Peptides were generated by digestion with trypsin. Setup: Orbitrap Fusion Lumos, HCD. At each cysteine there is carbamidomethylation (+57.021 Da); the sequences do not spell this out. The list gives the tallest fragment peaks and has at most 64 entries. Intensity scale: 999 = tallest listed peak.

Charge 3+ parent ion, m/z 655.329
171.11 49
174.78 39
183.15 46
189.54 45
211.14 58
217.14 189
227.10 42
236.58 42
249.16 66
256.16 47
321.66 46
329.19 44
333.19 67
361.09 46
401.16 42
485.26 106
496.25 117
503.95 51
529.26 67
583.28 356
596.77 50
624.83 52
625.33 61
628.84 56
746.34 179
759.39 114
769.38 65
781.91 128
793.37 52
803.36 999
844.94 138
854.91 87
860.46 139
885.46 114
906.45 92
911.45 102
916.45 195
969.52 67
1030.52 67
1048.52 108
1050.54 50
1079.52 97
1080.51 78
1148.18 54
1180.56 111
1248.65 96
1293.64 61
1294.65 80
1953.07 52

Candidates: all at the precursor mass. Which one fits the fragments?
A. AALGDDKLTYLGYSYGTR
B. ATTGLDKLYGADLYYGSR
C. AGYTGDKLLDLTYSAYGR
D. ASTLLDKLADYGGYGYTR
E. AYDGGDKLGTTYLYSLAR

Answer A: AALGDDKLTYLGYSYGTR. How many b and y ions match? 14 for A, 0 for B, 2 for C, 3 for D and 2 for E.

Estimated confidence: confident
Peak identities:
* 171.11 = internal LG
* 256.16 = b3
* 333.19 = y3
* 401.16 = internal LGDD
* 496.25 = y4
* 583.28 = y5
* 746.34 = y6
* 803.36 = y7
* 854.91 = y15++
* 885.46 = b9
* 911.45 = y16++
* 916.45 = y8
* 1030.52 = b10-H2O
* 1048.52 = b10
* 1079.52 = y9
* 1180.56 = y10
* 1293.64 = y11
* 1294.65 = y11 iso1